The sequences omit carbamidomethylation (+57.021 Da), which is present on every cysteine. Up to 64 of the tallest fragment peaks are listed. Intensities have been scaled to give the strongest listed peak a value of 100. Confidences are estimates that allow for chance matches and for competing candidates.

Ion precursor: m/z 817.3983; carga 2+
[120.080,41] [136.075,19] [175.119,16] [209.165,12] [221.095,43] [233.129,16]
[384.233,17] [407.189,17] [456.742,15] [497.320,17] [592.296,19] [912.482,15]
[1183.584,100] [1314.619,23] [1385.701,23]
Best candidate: LNRLPSACVGDMVMA [90%]
Calculated monoisotopic mass: 1632.7786 Da
Mass error: +2.1 ppm
Share of listed intensity explained: 63%
Bond coverage: 6 of 14
Residues the ladder does not order: L1-R3, P5-C8, V9-D11, M14-A15
Peak identities: 221.095 (y2), 384.233 (b3), 497.320 (b4), 912.482 (b8), 456.742 (b8++), 1183.584 (b11), 592.296 (b11++), 1314.619 (b12)

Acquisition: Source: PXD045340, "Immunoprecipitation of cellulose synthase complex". Material from Arabidopsis thaliana was analysed. Sample conditions: material: seedlings; genotype: expressing LTi6b-GFP; treatment: control bait LTi6b-GFP; time: 10 days old; extract: GFP-Trap immunoprecipitation, on-bead trypsin digest. The proteins underwent trypsin digestion. Instrument: Q Exactive (fragmentation by HCD).